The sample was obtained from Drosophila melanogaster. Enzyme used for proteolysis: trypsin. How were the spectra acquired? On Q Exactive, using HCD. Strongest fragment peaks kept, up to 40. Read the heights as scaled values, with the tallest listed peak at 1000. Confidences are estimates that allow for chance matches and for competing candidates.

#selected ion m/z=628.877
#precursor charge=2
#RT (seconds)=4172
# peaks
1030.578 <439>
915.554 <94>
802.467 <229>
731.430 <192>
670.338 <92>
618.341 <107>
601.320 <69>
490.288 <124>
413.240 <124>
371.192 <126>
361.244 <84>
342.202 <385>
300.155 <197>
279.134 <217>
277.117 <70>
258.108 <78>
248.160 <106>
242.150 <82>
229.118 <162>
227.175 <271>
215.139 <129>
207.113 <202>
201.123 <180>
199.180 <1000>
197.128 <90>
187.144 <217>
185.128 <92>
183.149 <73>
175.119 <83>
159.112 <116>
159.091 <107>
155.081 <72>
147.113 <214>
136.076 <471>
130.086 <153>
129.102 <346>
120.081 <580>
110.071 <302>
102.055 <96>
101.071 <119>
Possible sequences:
1. LIDLALQELTK, 99%
Intensity explained: 70%
Backbone bonds with an ion: 9 of 10
Organism: Drosophila melanogaster
Observed mass: 1255.739 Da
Ion assignments:
199.180: a2
1030.578: y9
342.202: b3
129.102: y1-H2O
227.175: b2
802.467: y7
187.144: internal LT-CO
147.113: y1
300.155: internal DLA
731.430: y6
201.123: internal ID-CO
229.118: internal ID
130.086: y1-NH3
215.139: internal LT
371.192: internal LQE
490.288: y4
413.240: internal IDLA
101.071: imm. Q
618.341: y5
248.160: y2
102.055: imm. E
915.554: y8
185.128: internal LA
197.128: internal LT-H2O
361.244: y3
242.150: internal LQ
258.108: internal QE
601.320: y5-NH3